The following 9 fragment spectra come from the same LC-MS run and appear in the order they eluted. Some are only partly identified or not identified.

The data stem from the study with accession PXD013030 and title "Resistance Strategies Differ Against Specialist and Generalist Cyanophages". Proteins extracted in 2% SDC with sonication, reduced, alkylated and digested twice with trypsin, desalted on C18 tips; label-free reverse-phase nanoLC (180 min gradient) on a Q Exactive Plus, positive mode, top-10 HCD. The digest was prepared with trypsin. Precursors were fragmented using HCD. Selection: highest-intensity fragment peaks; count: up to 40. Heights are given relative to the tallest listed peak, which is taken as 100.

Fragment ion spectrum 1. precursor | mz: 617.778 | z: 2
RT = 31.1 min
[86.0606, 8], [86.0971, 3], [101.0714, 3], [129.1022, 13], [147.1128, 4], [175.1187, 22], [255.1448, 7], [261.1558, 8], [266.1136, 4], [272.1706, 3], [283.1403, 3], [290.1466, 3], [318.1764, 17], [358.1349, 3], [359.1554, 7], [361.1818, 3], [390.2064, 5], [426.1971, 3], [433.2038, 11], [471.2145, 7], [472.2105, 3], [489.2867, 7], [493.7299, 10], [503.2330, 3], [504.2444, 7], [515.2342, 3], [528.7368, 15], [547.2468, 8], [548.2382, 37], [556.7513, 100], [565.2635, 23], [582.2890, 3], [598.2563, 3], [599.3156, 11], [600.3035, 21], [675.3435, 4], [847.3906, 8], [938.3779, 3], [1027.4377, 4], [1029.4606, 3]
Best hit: unidentified

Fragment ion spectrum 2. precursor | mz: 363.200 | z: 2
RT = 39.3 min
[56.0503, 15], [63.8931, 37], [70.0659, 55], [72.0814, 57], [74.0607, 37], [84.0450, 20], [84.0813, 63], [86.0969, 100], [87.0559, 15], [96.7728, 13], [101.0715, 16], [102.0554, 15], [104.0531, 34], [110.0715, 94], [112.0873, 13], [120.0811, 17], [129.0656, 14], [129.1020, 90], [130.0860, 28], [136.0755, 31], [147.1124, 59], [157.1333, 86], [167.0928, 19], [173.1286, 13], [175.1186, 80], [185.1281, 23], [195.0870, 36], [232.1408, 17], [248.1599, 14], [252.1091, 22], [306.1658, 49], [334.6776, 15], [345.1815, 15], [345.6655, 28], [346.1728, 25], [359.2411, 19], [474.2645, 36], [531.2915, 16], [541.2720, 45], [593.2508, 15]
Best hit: no reliable match

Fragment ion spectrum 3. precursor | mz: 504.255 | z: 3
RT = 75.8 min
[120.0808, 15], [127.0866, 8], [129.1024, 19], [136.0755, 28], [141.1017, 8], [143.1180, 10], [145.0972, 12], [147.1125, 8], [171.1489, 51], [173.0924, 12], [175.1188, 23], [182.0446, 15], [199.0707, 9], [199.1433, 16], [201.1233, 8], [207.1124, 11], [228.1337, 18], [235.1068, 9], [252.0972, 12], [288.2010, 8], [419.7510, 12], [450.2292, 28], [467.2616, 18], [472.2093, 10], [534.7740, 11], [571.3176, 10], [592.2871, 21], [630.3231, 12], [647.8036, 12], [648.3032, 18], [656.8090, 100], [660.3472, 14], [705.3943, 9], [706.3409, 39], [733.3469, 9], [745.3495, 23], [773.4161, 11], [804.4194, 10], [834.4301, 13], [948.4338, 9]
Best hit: VVEDREGYISTSR
Probability: 98%
Peak identities:
[120.0808, 15] ?, [127.0866, 8] ?, [129.1024, 19] ?, [136.0755, 28] imm(Y), [141.1017, 8] ?, [143.1180, 10] ?, [145.0972, 12] ?, [147.1125, 8] ?, [171.1489, 51] a2, [173.0924, 12] ?, [175.1188, 23] y1, [182.0446, 15] ?, [199.0707, 9] ?, [199.1433, 16] b2, [201.1233, 8] IS internal, [207.1124, 11] ?, [228.1337, 18] ?, [235.1068, 9] ?, [252.0972, 12] ?, [288.2010, 8] ?, [419.7510, 12] ?, [450.2292, 28] y4, [467.2616, 18] ?, [472.2093, 10] ?, [534.7740, 11] y9^2, [571.3176, 10] ?, [592.2871, 21] y10^2, [630.3231, 12] ?, [647.8036, 12] y11-H2O^2, [648.3032, 18] y11-H2O^2+i, [656.8090, 100] y11^2, [660.3472, 14] ?, [705.3943, 9] ?, [706.3409, 39] y12^2, [733.3469, 9] ?, [745.3495, 23] ?, [773.4161, 11] ?, [804.4194, 10] ?, [834.4301, 13] ?, [948.4338, 9] b8

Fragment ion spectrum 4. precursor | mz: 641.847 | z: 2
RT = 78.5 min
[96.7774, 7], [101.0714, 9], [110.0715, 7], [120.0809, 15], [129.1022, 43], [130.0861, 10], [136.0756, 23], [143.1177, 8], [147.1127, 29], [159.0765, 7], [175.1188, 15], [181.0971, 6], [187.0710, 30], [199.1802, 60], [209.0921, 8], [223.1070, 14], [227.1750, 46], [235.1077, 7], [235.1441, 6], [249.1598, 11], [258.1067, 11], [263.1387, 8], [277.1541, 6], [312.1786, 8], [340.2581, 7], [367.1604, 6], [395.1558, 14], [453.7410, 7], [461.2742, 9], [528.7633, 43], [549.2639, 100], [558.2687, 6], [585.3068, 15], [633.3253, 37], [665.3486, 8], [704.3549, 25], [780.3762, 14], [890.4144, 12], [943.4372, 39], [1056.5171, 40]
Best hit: LIIYDKDSSTK
Probability: 98%
Peak identities:
[96.7774, 7] ?, [101.0714, 9] ?, [110.0715, 7] ?, [120.0809, 15] ?, [129.1022, 43] y1-H2O, [130.0861, 10] y1-NH3, [136.0756, 23] imm(Y), [143.1177, 8] ?, [147.1127, 29] y1, [159.0765, 7] ?, [175.1188, 15] ?, [181.0971, 6] ?, [187.0710, 30] ?, [199.1802, 60] a2, [209.0921, 8] ?, [223.1070, 14] ?, [227.1750, 46] b2, [235.1077, 7] ?, [235.1441, 6] ?, [249.1598, 11] IY-CO internal, [258.1067, 11] ?, [263.1387, 8] ?, [277.1541, 6] IY internal, [312.1786, 8] ?, [340.2581, 7] b3, [367.1604, 6] ?, [395.1558, 14] ?, [453.7410, 7] ?, [461.2742, 9] ?, [528.7633, 43] y9^2, [549.2639, 100] ?, [558.2687, 6] ?, [585.3068, 15] y10^2, [633.3253, 37] prec-NH3^2, [665.3486, 8] y6, [704.3549, 25] ?, [780.3762, 14] y7, [890.4144, 12] ?, [943.4372, 39] y8, [1056.5171, 40] y9

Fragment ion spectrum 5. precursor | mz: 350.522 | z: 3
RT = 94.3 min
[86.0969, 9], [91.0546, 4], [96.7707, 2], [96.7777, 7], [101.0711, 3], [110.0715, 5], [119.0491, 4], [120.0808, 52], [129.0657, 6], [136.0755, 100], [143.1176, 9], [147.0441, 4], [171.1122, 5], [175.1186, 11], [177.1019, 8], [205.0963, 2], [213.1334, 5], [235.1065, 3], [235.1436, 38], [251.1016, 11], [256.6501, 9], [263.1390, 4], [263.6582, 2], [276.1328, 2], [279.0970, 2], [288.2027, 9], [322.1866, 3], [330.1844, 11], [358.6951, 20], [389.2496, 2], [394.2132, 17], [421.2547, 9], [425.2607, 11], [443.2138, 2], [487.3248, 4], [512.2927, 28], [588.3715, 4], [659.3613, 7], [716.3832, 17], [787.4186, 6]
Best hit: no confident match

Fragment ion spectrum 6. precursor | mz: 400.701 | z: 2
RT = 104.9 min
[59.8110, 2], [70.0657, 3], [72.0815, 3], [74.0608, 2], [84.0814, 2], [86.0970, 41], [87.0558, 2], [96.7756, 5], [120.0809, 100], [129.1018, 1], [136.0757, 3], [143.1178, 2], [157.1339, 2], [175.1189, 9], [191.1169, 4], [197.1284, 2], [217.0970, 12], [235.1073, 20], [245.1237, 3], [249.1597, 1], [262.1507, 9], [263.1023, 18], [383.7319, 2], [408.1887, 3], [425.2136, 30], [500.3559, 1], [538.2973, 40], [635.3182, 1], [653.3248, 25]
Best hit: unidentified

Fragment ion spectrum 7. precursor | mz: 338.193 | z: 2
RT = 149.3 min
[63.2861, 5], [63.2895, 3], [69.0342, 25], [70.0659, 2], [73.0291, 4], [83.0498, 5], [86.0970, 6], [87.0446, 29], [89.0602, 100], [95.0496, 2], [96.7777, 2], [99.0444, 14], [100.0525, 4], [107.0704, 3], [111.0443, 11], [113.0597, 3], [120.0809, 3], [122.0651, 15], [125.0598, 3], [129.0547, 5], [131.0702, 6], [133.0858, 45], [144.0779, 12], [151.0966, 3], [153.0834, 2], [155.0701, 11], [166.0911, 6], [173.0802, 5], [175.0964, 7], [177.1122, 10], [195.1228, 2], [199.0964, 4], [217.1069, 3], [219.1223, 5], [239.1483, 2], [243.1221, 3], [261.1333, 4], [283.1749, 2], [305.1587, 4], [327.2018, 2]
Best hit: none found

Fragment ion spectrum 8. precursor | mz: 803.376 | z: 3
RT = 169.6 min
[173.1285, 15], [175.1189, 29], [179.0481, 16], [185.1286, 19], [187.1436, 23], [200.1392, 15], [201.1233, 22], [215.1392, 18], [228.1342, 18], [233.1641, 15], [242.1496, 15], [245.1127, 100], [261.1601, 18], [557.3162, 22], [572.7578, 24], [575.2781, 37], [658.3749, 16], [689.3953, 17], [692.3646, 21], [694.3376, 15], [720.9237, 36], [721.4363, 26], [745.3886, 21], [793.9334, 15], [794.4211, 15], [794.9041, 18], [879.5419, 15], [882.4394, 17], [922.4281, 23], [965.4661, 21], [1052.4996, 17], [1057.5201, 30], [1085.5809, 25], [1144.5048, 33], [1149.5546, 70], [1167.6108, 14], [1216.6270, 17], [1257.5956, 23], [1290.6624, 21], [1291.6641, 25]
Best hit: no reliable match

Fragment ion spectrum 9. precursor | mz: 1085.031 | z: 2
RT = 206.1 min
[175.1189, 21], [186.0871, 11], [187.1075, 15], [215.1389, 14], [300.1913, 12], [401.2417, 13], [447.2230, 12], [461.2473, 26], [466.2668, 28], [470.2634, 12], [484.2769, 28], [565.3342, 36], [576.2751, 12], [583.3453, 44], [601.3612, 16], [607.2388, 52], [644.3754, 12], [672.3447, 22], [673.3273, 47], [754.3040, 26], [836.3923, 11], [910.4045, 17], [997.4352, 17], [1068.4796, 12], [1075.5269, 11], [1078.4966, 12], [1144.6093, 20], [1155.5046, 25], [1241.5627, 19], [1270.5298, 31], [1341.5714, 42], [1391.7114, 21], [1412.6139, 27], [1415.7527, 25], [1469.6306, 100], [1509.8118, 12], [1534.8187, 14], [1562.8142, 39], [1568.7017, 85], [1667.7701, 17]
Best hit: not identified